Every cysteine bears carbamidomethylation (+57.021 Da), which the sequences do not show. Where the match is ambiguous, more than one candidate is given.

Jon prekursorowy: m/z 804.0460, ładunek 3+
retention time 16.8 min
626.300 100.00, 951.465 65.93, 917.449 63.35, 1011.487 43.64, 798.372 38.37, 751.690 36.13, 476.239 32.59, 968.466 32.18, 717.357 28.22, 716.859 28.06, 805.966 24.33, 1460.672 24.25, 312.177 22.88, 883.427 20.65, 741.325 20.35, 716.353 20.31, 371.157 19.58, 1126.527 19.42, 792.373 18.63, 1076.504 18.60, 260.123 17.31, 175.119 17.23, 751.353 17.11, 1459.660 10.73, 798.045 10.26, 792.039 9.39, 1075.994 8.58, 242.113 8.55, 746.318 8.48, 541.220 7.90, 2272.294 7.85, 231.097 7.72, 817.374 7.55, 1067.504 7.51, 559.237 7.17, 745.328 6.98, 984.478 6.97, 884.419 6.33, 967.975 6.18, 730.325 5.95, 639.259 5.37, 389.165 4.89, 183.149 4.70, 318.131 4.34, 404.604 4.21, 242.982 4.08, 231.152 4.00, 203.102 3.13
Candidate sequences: {"SATESTPGERGEEKPLDGQEHR": "90%"}
Calculated monoisotopic mass: 2409.1157 Da | Bond coverage: 10 of 21 | Taxon: Homo sapiens
Fragment matches:
* 175.119 = y1 +R
* 312.177 = y2 +H
* 626.300 = y5 +GQE
* 741.325 = y6 +D
* 951.465 = y8 +PL
* 476.239 = y8(2+)
* 917.449 = y16(2+)
* 967.975 = y17(2+) +T
* 1011.487 = y18(2+) +S
* 1075.994 = y19(2+) +E
* 1126.527 = y20(2+) +T
* 751.353 = y20(3+)
* 260.123 = b3 +SAT
* 389.165 = b4 +E
* 1459.660 = b14
* 730.325 = b14(2+)
* 1067.504 = y19-17(2+)
* 242.113 = b3-18
* 371.157 = b4-18
* 559.237 = b6-18
* 798.045 = precursor-18(3+)
* 798.372 = precursor-17(3+)
* 203.102 = internal TE-28
* 231.097 = internal TE
* 318.131 = internal TES
* 751.690 = y20(3+) iso1
* 1076.504 = y19(2+) iso1

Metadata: Sample origin: Homo sapiens. Sample details: method: label-free. Enzyme used for proteolysis: trypsin. Fragmentation used: HCD.